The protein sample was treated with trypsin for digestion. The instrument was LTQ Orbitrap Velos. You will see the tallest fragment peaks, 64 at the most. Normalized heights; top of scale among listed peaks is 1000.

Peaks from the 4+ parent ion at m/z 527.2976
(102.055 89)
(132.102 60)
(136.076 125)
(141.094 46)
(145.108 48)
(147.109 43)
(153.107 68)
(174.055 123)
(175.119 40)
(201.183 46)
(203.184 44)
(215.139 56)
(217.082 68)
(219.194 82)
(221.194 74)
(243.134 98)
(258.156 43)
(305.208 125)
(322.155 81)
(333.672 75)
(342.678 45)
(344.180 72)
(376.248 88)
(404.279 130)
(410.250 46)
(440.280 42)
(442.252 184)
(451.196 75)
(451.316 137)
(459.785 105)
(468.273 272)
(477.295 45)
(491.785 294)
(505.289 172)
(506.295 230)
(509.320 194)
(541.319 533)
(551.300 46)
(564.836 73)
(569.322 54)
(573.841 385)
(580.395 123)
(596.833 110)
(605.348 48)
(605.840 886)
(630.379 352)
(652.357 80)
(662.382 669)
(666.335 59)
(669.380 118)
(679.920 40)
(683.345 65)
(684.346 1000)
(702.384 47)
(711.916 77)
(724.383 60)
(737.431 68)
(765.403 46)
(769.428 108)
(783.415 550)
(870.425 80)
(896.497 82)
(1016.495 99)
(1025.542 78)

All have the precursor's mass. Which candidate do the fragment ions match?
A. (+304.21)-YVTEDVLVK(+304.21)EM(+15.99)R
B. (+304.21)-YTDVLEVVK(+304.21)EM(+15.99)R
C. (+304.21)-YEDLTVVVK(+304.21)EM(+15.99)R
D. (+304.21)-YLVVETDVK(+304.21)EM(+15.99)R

B
Totals of matched b and y ions: 6 for A, 16 for B, 8 for C and 6 for D.

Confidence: 0.99
Peak annotations:
- 102.06: imm E
- 136.08: imm Y
- 175.12: y1
- 215.14: internal LE-CO
- 217.08: internal TD
- 243.13: internal LE
- 258.16: y2-CH4SO
- 322.16: y2
- 410.25: y4-CH4SO++
- 440.28: a1
- 442.25: y4++
- 451.20: y3
- 459.79: y5-CH4SO++
- 468.27: b1
- 491.79: y5++
- 509.32: y6-CH4SO++
- 541.32: y6++
- 569.32: b2
- 573.84: y7-CH4SO++
- 596.83: y7-H2O++
- 605.84: y7++
- 630.38: y8-CH4SO++
- 662.38: y8++
- 666.34: b3-H2O
- 679.92: y9-CH4SO++
- 684.35: b3
- 711.92: y9++
- 737.43: y10-CH4SO++
- 765.40: b4-H2O
- 769.43: y10++
- 783.42: b4
- 896.50: b5
- 1025.54: b6